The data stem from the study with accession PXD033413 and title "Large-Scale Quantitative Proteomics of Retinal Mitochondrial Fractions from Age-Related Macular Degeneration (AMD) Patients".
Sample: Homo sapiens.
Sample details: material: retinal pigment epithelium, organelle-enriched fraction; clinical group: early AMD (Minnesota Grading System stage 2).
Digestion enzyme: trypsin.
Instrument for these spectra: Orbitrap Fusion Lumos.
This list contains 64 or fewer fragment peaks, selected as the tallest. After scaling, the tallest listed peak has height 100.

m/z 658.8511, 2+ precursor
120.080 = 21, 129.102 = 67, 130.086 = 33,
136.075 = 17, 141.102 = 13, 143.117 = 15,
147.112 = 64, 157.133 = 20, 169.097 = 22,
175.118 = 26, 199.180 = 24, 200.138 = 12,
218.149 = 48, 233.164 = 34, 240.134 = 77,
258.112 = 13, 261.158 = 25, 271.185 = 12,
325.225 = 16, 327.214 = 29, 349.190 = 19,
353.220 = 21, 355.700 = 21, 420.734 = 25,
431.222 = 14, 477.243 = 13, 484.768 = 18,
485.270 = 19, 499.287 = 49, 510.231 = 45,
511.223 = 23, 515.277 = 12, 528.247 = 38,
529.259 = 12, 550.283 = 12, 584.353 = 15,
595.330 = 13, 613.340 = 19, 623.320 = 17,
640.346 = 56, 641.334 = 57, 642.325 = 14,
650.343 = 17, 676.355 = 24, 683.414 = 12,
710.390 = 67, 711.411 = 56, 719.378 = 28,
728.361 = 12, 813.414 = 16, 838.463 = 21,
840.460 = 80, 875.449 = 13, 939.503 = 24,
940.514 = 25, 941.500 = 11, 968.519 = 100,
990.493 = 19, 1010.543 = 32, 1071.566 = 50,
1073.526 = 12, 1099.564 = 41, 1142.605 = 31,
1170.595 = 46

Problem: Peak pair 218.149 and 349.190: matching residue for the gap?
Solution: Taking the difference yields 131.041, in agreement with methionine (M), residue mass 131.040.

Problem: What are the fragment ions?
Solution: {"y1+": 147.112, "y2+": 218.149, "y3+": 349.190, "y4+": 477.243, "y6+": 719.378, "y9+": 990.493, "b3+": 327.214, "b7+": 711.411, "b8+": 840.460, "b8++": 420.734, "b9+": 968.519, "b9++": 484.768, "b10+": 1099.564, "b10++": 550.283, "b11+": 1170.595, "y1-H2O+": 129.102, "y1-NH3+": 130.086, "y2-H2O+": 200.138, "a2+": 143.117, "a10+": 1071.566, "a11+": 1142.605, "p-NH3++": 650.343, "b9++ 13C": 485.270}

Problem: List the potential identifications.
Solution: GIRPSSLEQMAK
Confidence: confident
Alternatives: n/a

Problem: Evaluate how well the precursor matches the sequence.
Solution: By calculation the m/z is 658.8532, which means an error of -3.2 ppm.

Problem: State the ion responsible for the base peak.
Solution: mz=968.519; ion=b9+; description=the first 9 residues (GIRPSSLEQ), charge 1+